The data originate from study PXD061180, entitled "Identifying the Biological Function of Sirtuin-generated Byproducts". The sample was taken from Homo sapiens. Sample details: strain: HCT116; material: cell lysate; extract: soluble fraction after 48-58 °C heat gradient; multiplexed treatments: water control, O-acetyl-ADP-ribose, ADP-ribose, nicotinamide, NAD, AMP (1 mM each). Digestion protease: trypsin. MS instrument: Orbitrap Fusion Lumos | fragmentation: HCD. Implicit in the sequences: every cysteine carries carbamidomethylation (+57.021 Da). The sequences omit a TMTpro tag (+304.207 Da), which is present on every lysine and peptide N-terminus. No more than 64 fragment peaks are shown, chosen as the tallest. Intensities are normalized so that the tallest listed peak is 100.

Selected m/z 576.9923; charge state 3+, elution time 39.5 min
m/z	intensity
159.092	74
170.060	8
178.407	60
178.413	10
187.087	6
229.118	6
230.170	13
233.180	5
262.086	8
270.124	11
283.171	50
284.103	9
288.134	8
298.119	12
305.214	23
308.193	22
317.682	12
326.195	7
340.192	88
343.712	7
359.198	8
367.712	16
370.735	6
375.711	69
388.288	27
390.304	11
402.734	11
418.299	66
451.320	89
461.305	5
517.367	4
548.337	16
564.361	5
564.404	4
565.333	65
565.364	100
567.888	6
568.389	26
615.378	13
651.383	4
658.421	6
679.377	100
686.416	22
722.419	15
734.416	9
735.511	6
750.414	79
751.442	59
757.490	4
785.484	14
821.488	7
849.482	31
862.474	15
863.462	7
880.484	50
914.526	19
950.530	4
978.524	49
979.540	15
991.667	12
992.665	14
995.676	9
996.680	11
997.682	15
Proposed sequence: IM(+15.99)NAVEWNK
ID confidence: 99%
Next best: nothing close
Molecular formula: C65[13C]14H127N15[15N]4O21S | Calculated monoisotopic mass: 1727.9526 Da | Share of listed intensity explained: 62% | Bonds covered: 8 of 8 | Taxon: Homo sapiens | Specificity: one end was not made by the enzyme
Labelled peaks:
y1 +K 451.32
y2 +N 565.36
y3 +W 751.44
y4 +E 880.48
b1 +I 418.30
b2 +M(+15.99) 565.33
b3 +N 679.38
b4 +A 750.41
b5 +V 849.48
b6 +E 978.52
y2-17 548.34
y3-17 734.42
y3-17^2 367.71
y4-18 862.47
y4-17 863.46
b3-64 615.38
b4-64 686.42
b5-64 785.48
b6-64 914.53
a1 390.30
a3 651.38
a4 722.42
a5 821.49
a6 950.53
int VE 229.12
int M(+15.99)N 262.09
immonium W 159.09
intact tag 305.21